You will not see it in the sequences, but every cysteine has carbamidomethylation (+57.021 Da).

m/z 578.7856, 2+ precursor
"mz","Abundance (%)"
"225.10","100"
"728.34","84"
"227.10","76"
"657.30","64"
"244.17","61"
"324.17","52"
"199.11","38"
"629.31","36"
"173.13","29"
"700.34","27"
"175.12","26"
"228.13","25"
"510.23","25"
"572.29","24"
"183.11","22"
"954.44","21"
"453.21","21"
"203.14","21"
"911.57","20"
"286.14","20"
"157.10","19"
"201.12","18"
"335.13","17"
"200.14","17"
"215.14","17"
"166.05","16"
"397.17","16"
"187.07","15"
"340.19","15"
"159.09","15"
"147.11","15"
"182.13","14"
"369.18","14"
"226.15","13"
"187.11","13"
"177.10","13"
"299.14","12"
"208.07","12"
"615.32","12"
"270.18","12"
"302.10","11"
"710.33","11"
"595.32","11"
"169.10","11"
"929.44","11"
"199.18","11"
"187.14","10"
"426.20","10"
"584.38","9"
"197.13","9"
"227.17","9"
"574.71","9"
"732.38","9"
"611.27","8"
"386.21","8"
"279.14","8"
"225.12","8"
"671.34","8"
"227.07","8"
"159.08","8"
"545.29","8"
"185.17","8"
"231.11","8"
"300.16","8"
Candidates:
#1 SHVEGFAPELA (99%)
Modified residues: none | Molecular formula: C52H77N13O17 | Calculated monoisotopic mass: 1155.5560 Da | Observed mass: 1155.557 Da | Order not fixed by the main ion series: S1-H2, P8-E9, L10-A11
Matched peaks: 203.14 (y2) | 225.10 (b2) | 324.17 (b3) | 453.21 (b4) | 510.23 (b5) | 657.30 (b6) | 728.34 (b7) | 954.44 (b9) | 710.33 (b7-H2O) | 629.31 (a6) | 700.34 (a7) | 286.14 (internal-VEG) | 340.19 (internal-PEL)

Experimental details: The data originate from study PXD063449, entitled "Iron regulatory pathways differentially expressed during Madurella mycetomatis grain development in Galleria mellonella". Species: Madurella mycetomatis. Experimental condition: strain: MM55; material: mycelia; treatment: iron limitation; time: 7 days; medium: iron-deplete yeast nitrogen base with glucose and glutamine, pH 6.5; extract: SDS lysate, FASP tryptic digest. Enzymatic digestion was performed using trypsin. Acquisition: HCD on Q Exactive.